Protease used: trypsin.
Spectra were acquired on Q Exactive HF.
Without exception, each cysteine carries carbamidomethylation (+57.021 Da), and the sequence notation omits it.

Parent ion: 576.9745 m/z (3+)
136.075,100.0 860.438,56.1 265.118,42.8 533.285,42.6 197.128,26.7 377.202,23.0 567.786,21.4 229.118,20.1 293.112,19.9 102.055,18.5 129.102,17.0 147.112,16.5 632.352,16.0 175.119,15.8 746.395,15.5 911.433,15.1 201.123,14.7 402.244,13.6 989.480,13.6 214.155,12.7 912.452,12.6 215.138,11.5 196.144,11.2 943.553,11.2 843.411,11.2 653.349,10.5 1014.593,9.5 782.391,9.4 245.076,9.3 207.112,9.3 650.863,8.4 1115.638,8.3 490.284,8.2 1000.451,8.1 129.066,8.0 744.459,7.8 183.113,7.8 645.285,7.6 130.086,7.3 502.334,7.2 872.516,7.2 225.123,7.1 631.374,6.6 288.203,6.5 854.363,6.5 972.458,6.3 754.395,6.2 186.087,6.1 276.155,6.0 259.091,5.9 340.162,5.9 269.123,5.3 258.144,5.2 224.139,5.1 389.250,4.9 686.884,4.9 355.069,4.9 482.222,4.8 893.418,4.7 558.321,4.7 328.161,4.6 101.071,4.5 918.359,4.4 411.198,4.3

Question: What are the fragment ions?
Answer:
y1 147.112
y3 389.250
y4 502.334
y5 631.374
y6 744.459
y7 872.516
y8 943.553
y9 1014.593
y10 1115.638
y10²⁺ 558.321
y13²⁺ 650.863
b2 229.118
y1-H2O 129.102
y1-NH3 130.086
a2 201.123
immonium Q 101.071
immonium E 102.055

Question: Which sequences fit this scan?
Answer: LDEAGGATAAQLELNKK, 99%
Likely co-fragmented peptide: YENNVMNIR [z=2] - y1 175.119, y2 288.203, b2 293.112, y3 402.244, y4 533.285, y5 632.352, y6 746.395, y7 860.438, y8 989.480